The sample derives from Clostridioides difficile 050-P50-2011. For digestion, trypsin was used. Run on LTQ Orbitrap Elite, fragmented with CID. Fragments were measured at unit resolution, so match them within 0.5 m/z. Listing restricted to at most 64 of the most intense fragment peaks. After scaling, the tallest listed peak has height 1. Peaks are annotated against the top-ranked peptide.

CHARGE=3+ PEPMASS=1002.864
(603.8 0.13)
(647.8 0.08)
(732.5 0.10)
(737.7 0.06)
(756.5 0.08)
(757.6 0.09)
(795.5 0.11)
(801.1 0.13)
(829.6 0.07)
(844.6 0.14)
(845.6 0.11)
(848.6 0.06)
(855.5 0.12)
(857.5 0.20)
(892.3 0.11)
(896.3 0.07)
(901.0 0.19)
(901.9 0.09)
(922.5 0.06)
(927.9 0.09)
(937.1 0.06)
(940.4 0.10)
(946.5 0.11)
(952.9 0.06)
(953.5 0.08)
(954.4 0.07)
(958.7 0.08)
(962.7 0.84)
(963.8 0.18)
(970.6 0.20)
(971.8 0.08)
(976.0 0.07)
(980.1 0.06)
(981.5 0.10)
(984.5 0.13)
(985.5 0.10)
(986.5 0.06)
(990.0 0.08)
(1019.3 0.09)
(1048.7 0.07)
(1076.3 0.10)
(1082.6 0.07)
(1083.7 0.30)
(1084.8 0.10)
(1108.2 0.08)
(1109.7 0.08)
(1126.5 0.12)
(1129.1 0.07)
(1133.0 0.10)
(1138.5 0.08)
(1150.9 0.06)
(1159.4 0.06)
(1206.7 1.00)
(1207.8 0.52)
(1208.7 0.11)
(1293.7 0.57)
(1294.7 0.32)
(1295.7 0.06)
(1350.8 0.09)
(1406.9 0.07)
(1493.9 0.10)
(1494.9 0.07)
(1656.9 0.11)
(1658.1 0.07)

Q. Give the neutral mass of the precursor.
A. Result 3005.570 Da; calc: (m/z − 1.00728) × 3.

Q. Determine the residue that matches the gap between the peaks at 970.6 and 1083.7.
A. A gap of 113.1 fits leucine or isoleucine (L/I), residue mass 113.1.

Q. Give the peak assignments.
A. 732.5 is y6 | 756.5 is b7 | 757.6 is b14^2+ | 801.1 is b15^2+ | 848.6 is b16-18^2+ | 855.5 is b8 | 857.5 is b16^2+ | 892.3 is b17-18^2+ | 901.0 is b17^2+ | 946.5 is y8 | 953.5 is b9-17 or y17-18^2+ | 962.7 is y17^2+ | 970.6 is b9 | 971.8 is b9 isotope | 1019.3 is y18^2+ | 1083.7 is b10 | 1084.8 is b10 isotope | 1109.7 is y9 | 1126.5 is y20^2+ | 1129.1 is b21-18^2+ | 1138.5 is b21^2+ | 1206.7 is y10 | 1207.8 is y10 isotope | 1293.7 is y11 | 1294.7 is y11 isotope | 1350.8 is b13 | 1406.9 is y12 | 1493.9 is y13 | 1494.9 is y13 isotope | 1656.9 is y14 | 1658.1 is y14 isotope

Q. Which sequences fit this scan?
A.
1) GNKDVEIVDLPGIYSLSPYTLEEVVTR 0.99